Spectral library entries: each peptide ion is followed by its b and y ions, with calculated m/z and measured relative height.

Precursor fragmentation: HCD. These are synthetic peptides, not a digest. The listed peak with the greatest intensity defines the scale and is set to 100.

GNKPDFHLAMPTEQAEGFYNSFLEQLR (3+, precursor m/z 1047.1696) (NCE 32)
172.072/4 b2
175.119/23 y1
288.203/12 y2
300.167/5 b3
397.219/2 b4
398.690/8 b7^2
416.262/31 y3
455.233/8 b8^2
490.751/19 b9^2
512.246/6 b5
545.304/34 y4
556.271/7 b10^2
604.798/3 b11^2
655.322/6 b12^2
658.388/35 y5
659.315/4 b6
719.843/12 b13^2
783.872/19 b14^2
796.374/20 b7
805.457/31 y6
819.391/15 b15^2
883.912/10 b16^2
892.489/54 y7
909.458/20 b8
912.423/10 b17^2
980.495/31 b9
985.957/4 b18^2
1006.532/90 y8
1014.987/7 y17^2
1067.489/2 b19^2
1111.535/76 b10
1169.595/98 y9
1309.636/6 b12
1314.631/3 y22^2
1316.663/34 y10
1373.685/100 y11
1420.671/5 y24^2
1438.678/12 b13
1484.719/8 y25^2
1502.727/51 y12
1566.737/6 b14
1573.765/35 y13
1637.774/2 b15
1701.823/10 y14
1823.838/2 b17

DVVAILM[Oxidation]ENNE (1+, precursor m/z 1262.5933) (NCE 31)
215.103/12 b2
314.171/40 b3
376.146/5 y3
385.208/100 b4
498.292/53 b5
505.189/8 y4
611.376/17 b6
652.224/7 y5
758.412/5 b7
765.308/5 y6

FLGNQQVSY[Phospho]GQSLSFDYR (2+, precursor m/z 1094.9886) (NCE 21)
175.119/16 y1
261.160/4 b2
338.182/54 y2
432.224/14 b4
453.209/29 y3
560.283/22 b5
600.278/27 y4
687.310/93 y5
688.341/26 b6
787.410/57 b7
800.394/21 y6
874.442/11 b8
879.380/12 y14^2
887.426/58 y7
936.402/14 y15^2
964.912/93 y16^2
1015.484/5 y8
1072.506/68 y9
1117.471/26 b9
1302.551/29 b11
1315.535/24 y10
1389.583/4 b12
1402.568/100 y11
1501.636/33 y12
1502.667/28 b13

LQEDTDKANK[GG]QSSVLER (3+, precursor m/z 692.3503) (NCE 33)
175.119/28 y1
242.150/68 b2
304.162/11 y2
371.193/11 b3
409.722/1 y7^2
417.246/22 y3
486.219/2 b4
516.314/14 y4
530.791/6 y8^2
587.267/2 b5
587.812/6 y9^2
603.346/34 y5
623.331/3 y10^2
629.307/2 b10^2
687.378/33 y11^2
690.378/85 y6
693.336/7 b11^2
744.892/16 y12^2
795.416/35 y13^2
818.437/53 y7
830.389/3 b7
852.929/38 y14^2
901.426/3 b8
917.451/100 y15^2
981.480/10 y16^2
1015.469/6 b9
1060.575/17 y8
1174.617/28 y9
1245.655/32 y10
1373.750/3 y11